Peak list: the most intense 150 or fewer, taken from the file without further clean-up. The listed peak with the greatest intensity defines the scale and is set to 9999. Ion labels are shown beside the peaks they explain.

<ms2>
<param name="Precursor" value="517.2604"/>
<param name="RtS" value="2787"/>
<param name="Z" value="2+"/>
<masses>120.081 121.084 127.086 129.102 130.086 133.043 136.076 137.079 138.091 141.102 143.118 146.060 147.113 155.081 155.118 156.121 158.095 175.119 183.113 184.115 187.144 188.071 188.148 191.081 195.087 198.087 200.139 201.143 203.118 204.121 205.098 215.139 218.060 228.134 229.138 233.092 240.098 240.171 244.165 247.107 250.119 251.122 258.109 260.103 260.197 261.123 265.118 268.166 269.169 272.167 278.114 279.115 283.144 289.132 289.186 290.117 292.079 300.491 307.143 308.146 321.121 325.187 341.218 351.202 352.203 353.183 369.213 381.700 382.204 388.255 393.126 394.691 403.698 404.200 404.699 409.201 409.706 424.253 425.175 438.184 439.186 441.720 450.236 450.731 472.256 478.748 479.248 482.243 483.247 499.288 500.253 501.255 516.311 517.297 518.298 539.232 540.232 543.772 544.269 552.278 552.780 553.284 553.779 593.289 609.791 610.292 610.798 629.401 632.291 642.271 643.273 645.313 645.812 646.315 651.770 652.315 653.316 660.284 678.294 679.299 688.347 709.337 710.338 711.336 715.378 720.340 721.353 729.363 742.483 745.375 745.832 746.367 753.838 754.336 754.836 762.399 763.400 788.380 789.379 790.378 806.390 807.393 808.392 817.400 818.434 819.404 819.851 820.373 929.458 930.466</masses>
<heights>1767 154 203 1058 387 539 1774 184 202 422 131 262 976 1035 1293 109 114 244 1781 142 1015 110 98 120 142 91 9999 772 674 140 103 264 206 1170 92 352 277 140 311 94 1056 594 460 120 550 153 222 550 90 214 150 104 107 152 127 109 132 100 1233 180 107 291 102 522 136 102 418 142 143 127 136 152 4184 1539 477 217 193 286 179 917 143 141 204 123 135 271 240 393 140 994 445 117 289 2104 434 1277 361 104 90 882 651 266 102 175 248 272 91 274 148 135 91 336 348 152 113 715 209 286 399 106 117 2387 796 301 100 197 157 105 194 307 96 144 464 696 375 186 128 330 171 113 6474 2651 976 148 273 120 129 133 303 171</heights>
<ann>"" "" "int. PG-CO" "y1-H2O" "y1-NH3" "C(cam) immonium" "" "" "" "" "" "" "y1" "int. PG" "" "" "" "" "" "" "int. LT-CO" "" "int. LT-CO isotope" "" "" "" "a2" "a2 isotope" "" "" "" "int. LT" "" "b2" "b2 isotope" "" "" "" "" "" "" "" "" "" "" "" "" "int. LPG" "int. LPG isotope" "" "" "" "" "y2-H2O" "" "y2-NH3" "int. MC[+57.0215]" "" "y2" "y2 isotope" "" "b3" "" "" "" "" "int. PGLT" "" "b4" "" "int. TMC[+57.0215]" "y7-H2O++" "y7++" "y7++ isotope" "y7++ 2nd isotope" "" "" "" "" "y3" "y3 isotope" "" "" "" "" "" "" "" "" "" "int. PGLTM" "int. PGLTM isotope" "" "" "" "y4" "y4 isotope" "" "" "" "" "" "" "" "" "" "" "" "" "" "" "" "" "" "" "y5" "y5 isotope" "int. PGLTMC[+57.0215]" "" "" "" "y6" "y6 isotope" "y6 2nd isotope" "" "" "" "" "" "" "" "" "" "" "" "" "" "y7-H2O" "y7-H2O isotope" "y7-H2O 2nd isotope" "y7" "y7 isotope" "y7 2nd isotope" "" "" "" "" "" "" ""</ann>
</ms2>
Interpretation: NLPGLTMC[+57.0215]K 99%
Error: -3.3 ppm
Intensity explained: 59%
Species: Dicentrarchus labrax
Stretches of unproven order: N1-L2

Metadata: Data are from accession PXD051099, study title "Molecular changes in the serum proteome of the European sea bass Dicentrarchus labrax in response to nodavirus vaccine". Organism(s): Dicentrarchus labrax. Conditions of this sample: material: blood serum. Proteolysis: trypsin. Run on Orbitrap Exploris 480.